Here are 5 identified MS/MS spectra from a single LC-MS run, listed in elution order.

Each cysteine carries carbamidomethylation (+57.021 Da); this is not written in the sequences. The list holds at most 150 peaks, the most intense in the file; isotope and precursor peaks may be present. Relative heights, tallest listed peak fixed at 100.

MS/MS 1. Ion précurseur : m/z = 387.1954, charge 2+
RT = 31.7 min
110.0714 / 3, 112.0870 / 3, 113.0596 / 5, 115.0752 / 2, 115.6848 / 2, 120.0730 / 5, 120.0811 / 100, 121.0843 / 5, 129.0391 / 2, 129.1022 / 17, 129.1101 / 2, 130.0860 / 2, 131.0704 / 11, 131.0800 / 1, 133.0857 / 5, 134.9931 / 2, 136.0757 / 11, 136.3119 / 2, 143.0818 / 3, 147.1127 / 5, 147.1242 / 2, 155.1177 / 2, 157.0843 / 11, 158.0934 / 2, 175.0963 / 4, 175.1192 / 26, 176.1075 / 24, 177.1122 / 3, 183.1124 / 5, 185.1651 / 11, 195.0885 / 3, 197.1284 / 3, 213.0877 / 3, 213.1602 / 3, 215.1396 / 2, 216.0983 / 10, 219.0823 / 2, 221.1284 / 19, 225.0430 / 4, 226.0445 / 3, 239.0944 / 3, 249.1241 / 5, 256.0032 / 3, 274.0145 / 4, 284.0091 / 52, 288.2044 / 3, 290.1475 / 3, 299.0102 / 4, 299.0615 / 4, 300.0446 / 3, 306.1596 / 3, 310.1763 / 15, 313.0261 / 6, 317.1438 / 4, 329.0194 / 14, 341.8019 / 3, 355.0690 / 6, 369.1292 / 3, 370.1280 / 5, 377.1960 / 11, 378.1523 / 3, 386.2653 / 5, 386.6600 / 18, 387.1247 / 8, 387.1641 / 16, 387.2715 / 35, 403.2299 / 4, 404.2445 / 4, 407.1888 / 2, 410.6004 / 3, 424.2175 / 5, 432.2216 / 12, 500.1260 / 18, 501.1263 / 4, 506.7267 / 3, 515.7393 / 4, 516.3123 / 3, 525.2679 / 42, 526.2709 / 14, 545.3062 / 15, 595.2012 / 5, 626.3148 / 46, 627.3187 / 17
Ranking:
* FTTNYK (confident)
Chemical formula: C36H52N8O11
Intensity explained: 40%
Bond coverage: 5 of 5
From protein: Mitochondrial tRNA methylthiotransferase CDK5RAP1 (CDK5RAP1, Q96SZ6)
Precursor neutral mass: 772.376 Da
Annotation: [(147.11, "y1"), (310.18, "y2"), (424.22, "y3"), (525.27, "y4"), (626.31, "y5"), (249.12, "b2"), (129.10, "y1-H2O"), (130.09, "y1-NH3"), (407.19, "y3-NH3"), (221.13, "a2"), (317.14, "int. TTN"), (120.08, "Imm-F"), (136.08, "Imm-Y"), (121.08, "Imm-F isotope"), (526.27, "y4 isotope"), (627.32, "y5 isotope")]

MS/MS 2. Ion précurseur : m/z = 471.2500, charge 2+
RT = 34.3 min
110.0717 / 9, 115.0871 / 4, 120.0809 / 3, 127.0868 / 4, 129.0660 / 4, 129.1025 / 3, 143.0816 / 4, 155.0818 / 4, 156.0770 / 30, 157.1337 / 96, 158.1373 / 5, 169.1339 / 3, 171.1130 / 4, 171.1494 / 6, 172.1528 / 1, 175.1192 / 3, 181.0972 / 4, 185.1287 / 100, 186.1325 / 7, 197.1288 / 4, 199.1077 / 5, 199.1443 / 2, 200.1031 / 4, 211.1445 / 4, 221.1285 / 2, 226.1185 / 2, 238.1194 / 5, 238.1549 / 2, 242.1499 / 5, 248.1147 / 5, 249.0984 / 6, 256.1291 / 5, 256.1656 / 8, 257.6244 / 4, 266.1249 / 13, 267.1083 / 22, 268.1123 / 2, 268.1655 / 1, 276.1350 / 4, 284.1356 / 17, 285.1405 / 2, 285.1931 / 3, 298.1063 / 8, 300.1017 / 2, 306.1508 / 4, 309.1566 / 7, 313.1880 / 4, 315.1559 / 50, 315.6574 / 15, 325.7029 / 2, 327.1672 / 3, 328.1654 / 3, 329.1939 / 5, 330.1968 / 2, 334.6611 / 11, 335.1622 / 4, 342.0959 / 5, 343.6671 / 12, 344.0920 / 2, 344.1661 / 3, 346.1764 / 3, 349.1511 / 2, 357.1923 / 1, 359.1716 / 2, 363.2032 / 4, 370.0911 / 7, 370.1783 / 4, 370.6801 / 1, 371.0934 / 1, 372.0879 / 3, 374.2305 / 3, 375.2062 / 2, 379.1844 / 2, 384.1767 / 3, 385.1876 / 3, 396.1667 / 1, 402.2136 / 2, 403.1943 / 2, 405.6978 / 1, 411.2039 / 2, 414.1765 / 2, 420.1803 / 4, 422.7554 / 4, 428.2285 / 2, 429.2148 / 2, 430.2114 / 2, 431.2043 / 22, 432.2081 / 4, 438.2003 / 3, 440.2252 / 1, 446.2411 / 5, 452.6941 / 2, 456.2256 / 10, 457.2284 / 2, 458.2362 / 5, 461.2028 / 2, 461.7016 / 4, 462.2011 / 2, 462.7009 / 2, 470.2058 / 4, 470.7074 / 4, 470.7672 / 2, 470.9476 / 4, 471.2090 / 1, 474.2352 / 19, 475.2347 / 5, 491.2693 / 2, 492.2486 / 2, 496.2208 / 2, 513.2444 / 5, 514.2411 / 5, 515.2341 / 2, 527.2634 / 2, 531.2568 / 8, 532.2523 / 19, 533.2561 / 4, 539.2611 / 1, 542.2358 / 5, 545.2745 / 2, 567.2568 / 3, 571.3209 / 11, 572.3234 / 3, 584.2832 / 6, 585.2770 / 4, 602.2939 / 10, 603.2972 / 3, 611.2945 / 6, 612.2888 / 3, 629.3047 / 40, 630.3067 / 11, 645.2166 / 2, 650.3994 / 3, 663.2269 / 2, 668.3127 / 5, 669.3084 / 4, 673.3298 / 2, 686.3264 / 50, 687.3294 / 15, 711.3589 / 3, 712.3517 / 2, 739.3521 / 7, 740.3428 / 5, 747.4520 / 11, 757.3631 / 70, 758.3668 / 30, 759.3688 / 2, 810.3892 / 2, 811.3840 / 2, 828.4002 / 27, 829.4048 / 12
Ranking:
* LAAGPTFQH (probable)
Chemical formula: C43H64N12O12
Intensity explained: 75%
Bond coverage: 8 of 8
From protein: Mitochondrial tRNA methylthiotransferase CDK5RAP1 (CDK5RAP1, Q96SZ6)
Precursor neutral mass: 940.485 Da
Annotation: [(156.08, "y1"), (284.14, "y2"), (431.20, "y3"), (532.25, "y4"), (629.30, "y5"), (315.16, "y5++"), (686.33, "y6"), (343.67, "y6++"), (757.36, "y7"), (379.18, "y7++"), (828.40, "y8"), (185.13, "b2"), (256.17, "b3"), (313.19, "b4"), (266.12, "y2-H2O"), (267.11, "y2-NH3"), (414.18, "y3-NH3"), (514.24, "y4-H2O"), (257.62, "y4-H2O++"), (611.29, "y5-H2O"), (306.15, "y5-H2O++"), (668.31, "y6-H2O"), (334.66, "y6-H2O++"), (739.35, "y7-H2O"), (740.34, "y7-NH3"), (370.18, "y7-H2O++"), (810.39, "y8-H2O"), (405.70, "y8-H2O++"), (238.15, "b3-H2O"), (157.13, "a2"), (285.19, "a4"), (115.09, "int. AA-CO"), (127.09, "int. GP-CO"), (129.07, "int. AG"), (143.08, "int. AA"), (155.08, "int. GP"), (171.11, "int. PT-CO"), (181.10, "int. PT-H2O"), (199.11, "int. PT"), (200.10, "int. AAG"), (226.12, "int. AGP"), (238.12, "int. GPT-H2O"), (256.13, "int. GPT"), (276.14, "int. FQ"), (327.17, "int. AGPT"), (328.17, "int. PTF-H2O"), (346.18, "int. PTF"), (474.24, "int. PTFQ"), (110.07, "Imm-H"), (120.08, "Imm-F"), (158.14, "a2 isotope"), (186.13, "b2 isotope"), (268.11, "y2-NH3 isotope"), (285.14, "y2 isotope"), (315.66, "y5++ isotope"), (335.16, "y6-H2O++ isotope"), (344.17, "y6++ isotope"), (370.68, "y7-H2O++ isotope"), (432.21, "y3 isotope"), (475.23, "int. PTFQ isotope"), (533.26, "y4 isotope"), (630.31, "y5 isotope"), (687.33, "y6 isotope"), (758.37, "y7 isotope"), (759.37, "y7 2nd isotope"), (829.40, "y8 isotope")]

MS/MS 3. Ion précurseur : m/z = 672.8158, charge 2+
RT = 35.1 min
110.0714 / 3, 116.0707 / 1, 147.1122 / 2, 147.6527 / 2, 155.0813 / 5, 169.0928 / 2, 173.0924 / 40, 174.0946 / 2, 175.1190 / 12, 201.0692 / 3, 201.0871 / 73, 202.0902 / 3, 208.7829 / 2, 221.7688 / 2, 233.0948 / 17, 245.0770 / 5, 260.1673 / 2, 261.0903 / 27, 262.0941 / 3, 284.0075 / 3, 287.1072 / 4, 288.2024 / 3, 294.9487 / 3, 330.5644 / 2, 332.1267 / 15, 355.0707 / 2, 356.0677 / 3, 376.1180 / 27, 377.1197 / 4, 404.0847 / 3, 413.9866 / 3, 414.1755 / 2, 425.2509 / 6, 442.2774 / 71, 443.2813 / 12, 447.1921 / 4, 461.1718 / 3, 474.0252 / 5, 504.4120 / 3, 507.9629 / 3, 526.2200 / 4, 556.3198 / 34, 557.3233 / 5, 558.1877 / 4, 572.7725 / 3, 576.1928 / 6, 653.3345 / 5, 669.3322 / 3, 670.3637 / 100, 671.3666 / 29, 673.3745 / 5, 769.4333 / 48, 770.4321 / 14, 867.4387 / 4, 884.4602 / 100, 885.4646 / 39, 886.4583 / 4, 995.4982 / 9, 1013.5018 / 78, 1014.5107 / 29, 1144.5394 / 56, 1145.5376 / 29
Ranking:
* AEMEDVNNPGLR (confident)
Chemical formula: C54H89N17O21S
Intensity explained: 92%
Bond coverage: 9 of 11
From protein: Mitochondrial tRNA methylthiotransferase CDK5RAP1 (CDK5RAP1, Q96SZ6)
Precursor neutral mass: 1343.617 Da
Annotation: [(175.12, "y1"), (288.20, "y2"), (442.28, "y4"), (556.32, "y5"), (670.36, "y6"), (769.43, "y7"), (884.46, "y8"), (1013.50, "y9"), (1144.54, "y10"), (572.77, "y10++"), (201.09, "b2"), (332.13, "b3"), (461.17, "b4"), (576.19, "b5"), (425.25, "y4-NH3"), (653.33, "y6-NH3"), (867.44, "y8-NH3"), (995.50, "y9-H2O"), (558.19, "b5-H2O"), (173.09, "a2"), (155.08, "int. PG"), (233.09, "int. EM-CO"), (245.08, "int. ED"), (261.09, "int. EM"), (376.12, "int. MED"), (174.09, "a2 isotope"), (202.09, "b2 isotope"), (262.09, "int. EM isotope"), (377.12, "int. MED isotope"), (443.28, "y4 isotope"), (557.32, "y5 isotope"), (671.37, "y6 isotope"), (770.43, "y7 isotope"), (885.46, "y8 isotope"), (1014.51, "y9 isotope"), (1145.54, "y10 isotope")]

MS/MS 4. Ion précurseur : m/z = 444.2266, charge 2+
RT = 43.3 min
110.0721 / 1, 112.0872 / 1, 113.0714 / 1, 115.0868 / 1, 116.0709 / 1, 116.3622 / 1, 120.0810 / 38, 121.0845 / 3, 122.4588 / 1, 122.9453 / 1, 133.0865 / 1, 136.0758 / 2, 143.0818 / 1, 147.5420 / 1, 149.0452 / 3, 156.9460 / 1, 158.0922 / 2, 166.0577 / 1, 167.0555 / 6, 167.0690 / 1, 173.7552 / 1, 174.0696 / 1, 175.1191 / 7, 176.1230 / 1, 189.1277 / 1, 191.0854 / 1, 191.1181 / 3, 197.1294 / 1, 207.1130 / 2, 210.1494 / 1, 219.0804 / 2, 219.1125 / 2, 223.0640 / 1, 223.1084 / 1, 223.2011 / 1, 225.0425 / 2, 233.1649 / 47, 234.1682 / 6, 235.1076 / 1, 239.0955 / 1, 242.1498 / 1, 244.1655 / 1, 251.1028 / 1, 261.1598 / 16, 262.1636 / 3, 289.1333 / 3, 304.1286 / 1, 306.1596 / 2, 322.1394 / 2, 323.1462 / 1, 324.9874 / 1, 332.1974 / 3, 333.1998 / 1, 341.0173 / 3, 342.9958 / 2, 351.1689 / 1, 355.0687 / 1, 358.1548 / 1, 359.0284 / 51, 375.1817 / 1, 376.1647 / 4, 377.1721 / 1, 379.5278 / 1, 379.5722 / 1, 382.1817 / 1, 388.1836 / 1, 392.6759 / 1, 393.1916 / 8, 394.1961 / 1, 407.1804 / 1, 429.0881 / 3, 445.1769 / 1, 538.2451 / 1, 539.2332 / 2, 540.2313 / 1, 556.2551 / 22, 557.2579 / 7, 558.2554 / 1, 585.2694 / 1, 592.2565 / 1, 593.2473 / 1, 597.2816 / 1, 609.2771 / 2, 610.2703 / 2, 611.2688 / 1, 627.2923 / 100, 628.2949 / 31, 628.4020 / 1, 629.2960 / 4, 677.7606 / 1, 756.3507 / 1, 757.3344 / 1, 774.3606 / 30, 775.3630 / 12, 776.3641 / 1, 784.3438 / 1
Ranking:
* LFAYSMR (confident)
Chemical formula: C41H62N10O10S
Intensity explained: 82%
Bond coverage: 6 of 6
From protein: Mitochondrial tRNA methylthiotransferase CDK5RAP1 (CDK5RAP1, Q96SZ6)
Precursor neutral mass: 886.439 Da
Annotation: [(175.12, "y1"), (306.16, "y2"), (393.19, "y3"), (556.26, "y4"), (627.29, "y5"), (774.36, "y6"), (261.16, "b2"), (332.20, "b3"), (158.09, "y1-NH3"), (289.13, "y2-NH3"), (375.18, "y3-H2O"), (376.16, "y3-NH3"), (538.25, "y4-H2O"), (539.23, "y4-NH3"), (609.28, "y5-H2O"), (610.27, "y5-NH3"), (756.35, "y6-H2O"), (757.33, "y6-NH3"), (233.16, "a2"), (191.09, "int. SM-CO"), (191.12, "int. FA-CO"), (207.11, "int. AY-CO"), (219.08, "int. SM"), (219.11, "int. FA"), (223.11, "int. YS-CO"), (235.11, "int. AY"), (251.10, "int. YS"), (304.13, "int. AYS-H2O"), (322.14, "int. AYS"), (112.09, "Imm-R-NH3"), (120.08, "Imm-F"), (136.08, "Imm-Y"), (121.08, "Imm-F isotope"), (176.12, "y1 isotope"), (234.17, "a2 isotope"), (262.16, "b2 isotope"), (323.15, "int. AYS isotope"), (333.20, "b3 isotope"), (394.20, "y3 isotope"), (540.23, "y4-NH3 isotope"), (557.26, "y4 isotope"), (611.27, "y5-NH3 isotope"), (628.29, "y5 isotope"), (629.30, "y5 2nd isotope"), (775.36, "y6 isotope"), (776.36, "y6 2nd isotope")]

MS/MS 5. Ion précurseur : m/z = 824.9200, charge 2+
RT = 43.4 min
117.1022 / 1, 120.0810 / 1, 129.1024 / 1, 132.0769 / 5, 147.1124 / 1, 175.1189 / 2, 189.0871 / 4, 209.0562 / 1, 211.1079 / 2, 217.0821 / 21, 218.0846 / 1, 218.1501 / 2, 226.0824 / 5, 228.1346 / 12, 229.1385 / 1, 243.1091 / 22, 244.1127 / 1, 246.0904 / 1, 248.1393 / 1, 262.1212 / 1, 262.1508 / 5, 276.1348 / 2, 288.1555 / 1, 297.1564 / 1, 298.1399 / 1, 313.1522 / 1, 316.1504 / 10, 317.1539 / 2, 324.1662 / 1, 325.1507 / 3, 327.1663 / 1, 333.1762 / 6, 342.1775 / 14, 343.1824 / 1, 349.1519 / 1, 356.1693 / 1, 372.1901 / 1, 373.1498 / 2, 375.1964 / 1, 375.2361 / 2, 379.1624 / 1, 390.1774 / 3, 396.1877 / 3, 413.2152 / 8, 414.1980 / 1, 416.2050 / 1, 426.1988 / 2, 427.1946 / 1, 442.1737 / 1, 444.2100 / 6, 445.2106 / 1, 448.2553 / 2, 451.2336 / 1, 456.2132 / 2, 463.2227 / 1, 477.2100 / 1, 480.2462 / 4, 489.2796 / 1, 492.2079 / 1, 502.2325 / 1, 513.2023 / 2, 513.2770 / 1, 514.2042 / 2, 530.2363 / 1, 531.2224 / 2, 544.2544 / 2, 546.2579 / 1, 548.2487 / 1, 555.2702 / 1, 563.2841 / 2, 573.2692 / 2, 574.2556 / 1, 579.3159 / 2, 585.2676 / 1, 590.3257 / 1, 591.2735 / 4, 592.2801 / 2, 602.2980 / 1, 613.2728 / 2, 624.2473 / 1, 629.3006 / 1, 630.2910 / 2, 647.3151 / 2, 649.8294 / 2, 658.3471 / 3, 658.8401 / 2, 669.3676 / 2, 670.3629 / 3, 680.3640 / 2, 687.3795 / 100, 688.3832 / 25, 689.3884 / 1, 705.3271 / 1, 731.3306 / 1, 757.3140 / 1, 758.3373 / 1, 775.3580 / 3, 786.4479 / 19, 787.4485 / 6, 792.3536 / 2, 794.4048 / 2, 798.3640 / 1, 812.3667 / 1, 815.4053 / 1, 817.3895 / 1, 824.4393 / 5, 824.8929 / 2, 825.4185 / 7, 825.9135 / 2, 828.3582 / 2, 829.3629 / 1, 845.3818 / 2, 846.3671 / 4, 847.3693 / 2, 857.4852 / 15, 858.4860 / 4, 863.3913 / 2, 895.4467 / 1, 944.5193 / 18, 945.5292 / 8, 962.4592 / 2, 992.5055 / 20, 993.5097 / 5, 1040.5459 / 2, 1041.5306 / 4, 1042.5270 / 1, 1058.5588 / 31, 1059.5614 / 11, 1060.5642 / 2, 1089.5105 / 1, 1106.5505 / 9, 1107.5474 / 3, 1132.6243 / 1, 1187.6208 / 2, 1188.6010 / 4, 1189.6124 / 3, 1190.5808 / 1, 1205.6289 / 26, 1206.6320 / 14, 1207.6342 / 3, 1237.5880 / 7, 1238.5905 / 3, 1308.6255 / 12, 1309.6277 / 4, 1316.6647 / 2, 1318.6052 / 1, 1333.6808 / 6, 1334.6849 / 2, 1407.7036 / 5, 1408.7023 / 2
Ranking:
* SEVQFNSAVPTNLSR (confident)
Chemical formula: C70H113N21O25
Intensity explained: 65%
Bond coverage: 13 of 14
From protein: Mitochondrial tRNA methylthiotransferase CDK5RAP1 (CDK5RAP1, Q96SZ6)
Precursor neutral mass: 1647.825 Da
Annotation: [(175.12, "y1"), (262.15, "y2"), (375.24, "y3"), (489.28, "y4"), (590.33, "y5"), (687.38, "y6"), (786.45, "y7"), (857.49, "y8"), (944.52, "y9"), (1058.56, "y10"), (1205.63, "y11"), (1333.68, "y12"), (217.08, "b2"), (316.15, "b3"), (444.21, "b4"), (591.27, "b5"), (705.33, "b6"), (792.35, "b7"), (863.39, "b8"), (962.46, "b9"), (669.37, "y6-H2O"), (1040.55, "y10-H2O"), (1041.53, "y10-NH3"), (1187.62, "y11-H2O"), (1188.60, "y11-NH3"), (1316.66, "y12-NH3"), (658.35, "y12-H2O++"), (658.84, "y12-NH3++"), (298.14, "b3-H2O"), (426.20, "b4-H2O"), (573.27, "b5-H2O"), (574.26, "b5-NH3"), (845.38, "b8-H2O"), (846.37, "b8-NH3"), (189.09, "a2"), (288.16, "a3"), (563.28, "a5"), (228.13, "int. VQ"), (248.14, "int. QF-CO"), (262.12, "int. FN"), (276.13, "int. QF"), (313.15, "int. PTN"), (349.15, "int. FNS"), (372.19, "int. NSAV"), (390.18, "int. QFN"), (477.21, "int. QFNS"), (120.08, "Imm-F"), (218.08, "b2 isotope"), (229.14, "int. VQ isotope"), (317.15, "b3 isotope"), (445.21, "b4 isotope"), (592.28, "b5 isotope"), (688.38, "y6 isotope"), (689.39, "y6 2nd isotope"), (787.45, "y7 isotope"), (847.37, "b8-NH3 isotope"), (858.49, "y8 isotope"), (945.53, "y9 isotope"), (1042.53, "y10-NH3 isotope"), (1059.56, "y10 isotope"), (1060.56, "y10 2nd isotope"), (1189.61, "y11-NH3 isotope"), (1206.63, "y11 isotope"), (1207.63, "y11 2nd isotope"), (1334.68, "y12 isotope")]

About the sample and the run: In terms of species, the sample is from Homo sapiens. Tandem mass spectra were obtained by HCD.